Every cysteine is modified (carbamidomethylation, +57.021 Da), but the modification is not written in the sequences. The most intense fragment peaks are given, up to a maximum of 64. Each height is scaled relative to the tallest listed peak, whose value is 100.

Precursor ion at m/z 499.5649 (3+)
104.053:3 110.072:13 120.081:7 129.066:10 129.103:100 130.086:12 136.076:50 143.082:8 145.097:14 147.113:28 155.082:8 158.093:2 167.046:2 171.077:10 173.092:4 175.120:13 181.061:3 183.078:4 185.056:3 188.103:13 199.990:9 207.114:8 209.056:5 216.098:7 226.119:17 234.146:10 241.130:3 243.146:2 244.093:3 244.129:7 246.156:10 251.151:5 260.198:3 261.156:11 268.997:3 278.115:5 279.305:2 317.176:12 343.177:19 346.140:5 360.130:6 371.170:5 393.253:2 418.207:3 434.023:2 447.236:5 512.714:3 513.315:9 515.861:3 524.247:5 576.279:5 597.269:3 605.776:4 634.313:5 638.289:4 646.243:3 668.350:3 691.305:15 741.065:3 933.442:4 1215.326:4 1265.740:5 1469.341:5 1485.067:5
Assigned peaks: 129.10 y1-H2O, 130.09 y1-NH3, 136.08 imm(Y), 147.11 y1, 188.10 a2, 216.10 b2, 243.15 y2-H2O, 244.13 y2-NH3, 261.16 y2, 447.24 y3, 524.25 y8(2+), 576.28 y4, 597.27 y9-NH3(2+), 605.78 y9(2+), 691.31 y5, 933.44 y7
Interpretation: NTAYNNKDEWNK
Probability correct: 0.99
Molecular formula: C64H93N19O23 | Monoisotopic mass: 1495.6692 Da | Intensity explained: 48% | Bond coverage: 9 of 11

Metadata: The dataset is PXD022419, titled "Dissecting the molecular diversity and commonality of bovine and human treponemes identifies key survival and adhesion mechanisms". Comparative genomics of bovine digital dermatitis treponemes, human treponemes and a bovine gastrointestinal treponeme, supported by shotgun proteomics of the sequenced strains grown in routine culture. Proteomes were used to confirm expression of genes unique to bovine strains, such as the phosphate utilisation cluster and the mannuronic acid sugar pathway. Peptides were generated by digestion with trypsin. Acquisition was done on Q Exactive.